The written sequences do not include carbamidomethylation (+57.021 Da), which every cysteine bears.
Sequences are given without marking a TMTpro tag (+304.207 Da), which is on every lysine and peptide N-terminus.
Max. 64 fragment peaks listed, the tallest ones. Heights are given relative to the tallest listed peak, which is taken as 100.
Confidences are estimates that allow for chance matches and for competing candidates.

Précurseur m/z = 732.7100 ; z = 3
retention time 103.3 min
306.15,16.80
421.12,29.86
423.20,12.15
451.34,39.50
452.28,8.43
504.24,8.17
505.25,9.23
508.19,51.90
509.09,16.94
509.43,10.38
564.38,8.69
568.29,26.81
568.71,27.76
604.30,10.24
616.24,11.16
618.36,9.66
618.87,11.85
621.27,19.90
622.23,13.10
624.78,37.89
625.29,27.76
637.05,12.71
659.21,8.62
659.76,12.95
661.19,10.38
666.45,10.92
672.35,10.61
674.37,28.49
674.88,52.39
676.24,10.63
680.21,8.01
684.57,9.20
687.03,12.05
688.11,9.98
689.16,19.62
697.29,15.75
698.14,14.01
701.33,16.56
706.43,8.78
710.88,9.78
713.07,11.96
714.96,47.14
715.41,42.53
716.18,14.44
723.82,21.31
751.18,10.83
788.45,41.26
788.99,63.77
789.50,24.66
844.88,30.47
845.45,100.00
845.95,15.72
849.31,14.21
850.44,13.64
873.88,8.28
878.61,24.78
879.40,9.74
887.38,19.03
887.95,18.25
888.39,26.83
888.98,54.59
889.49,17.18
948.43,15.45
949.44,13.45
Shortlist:
1. QGSETAQELVDLLSDMR: firm
Molecular formula: C85[13C]7H155N23[15N]2O34S | Calculated monoisotopic mass: 2195.1065 Da | Precursor mass error: +0.8 ppm | Share of listed intensity explained: 33% | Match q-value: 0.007 | Order taken from the database: Q1-E4, T5-A6, Q7-E8, D11-L12, M16-R17
Peak labels:
306.15,16.80 y2
421.12,29.86 y3
423.20,12.15 n/a
451.34,39.50 n/a
452.28,8.43 n/a
504.24,8.17 n/a
505.25,9.23 n/a
508.19,51.90 y4
509.09,16.94 y4 M+1
509.43,10.38 n/a
564.38,8.69 n/a
568.29,26.81 b8^2+
568.71,27.76 n/a
604.30,10.24 n/a
616.24,11.16 n/a
618.36,9.66 n/a
618.87,11.85 n/a
621.27,19.90 y5
622.23,13.10 n/a
624.78,37.89 b9^2+
625.29,27.76 n/a
637.05,12.71 n/a
659.21,8.62 n/a
659.76,12.95 y11^2+
661.19,10.38 n/a
666.45,10.92 n/a
672.35,10.61 n/a
674.37,28.49 b10^2+
674.88,52.39 n/a
676.24,10.63 n/a
680.21,8.01 n/a
684.57,9.20 n/a
687.03,12.05 n/a
688.11,9.98 n/a
689.16,19.62 n/a
697.29,15.75 n/a
698.14,14.01 n/a
701.33,16.56 n/a
706.43,8.78 b4
710.88,9.78 n/a
713.07,11.96 n/a
714.96,47.14 n/a
715.41,42.53 n/a
716.18,14.44 n/a
723.82,21.31 n/a
751.18,10.83 n/a
788.45,41.26 b12^2+
788.99,63.77 n/a
789.50,24.66 n/a
844.88,30.47 n/a
845.45,100.00 b13^2+
845.95,15.72 n/a
849.31,14.21 y7
850.44,13.64 n/a
873.88,8.28 n/a
878.61,24.78 n/a
879.40,9.74 n/a
887.38,19.03 n/a
887.95,18.25 n/a
888.39,26.83 b14^2+
888.98,54.59 n/a
889.49,17.18 n/a
948.43,15.45 y8
949.44,13.45 n/a

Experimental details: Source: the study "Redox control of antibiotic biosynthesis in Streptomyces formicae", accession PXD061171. Material from Streptomyces formicae was analysed. Sample details: material: whole-cell biomass; medium: SFM agar; time: 5 days growth. Proteolytic enzyme: trypsin. The spectra come from Orbitrap Eclipse, and fragmentation was by CID. Fragments were measured at unit resolution, so match them within 0.5 m/z.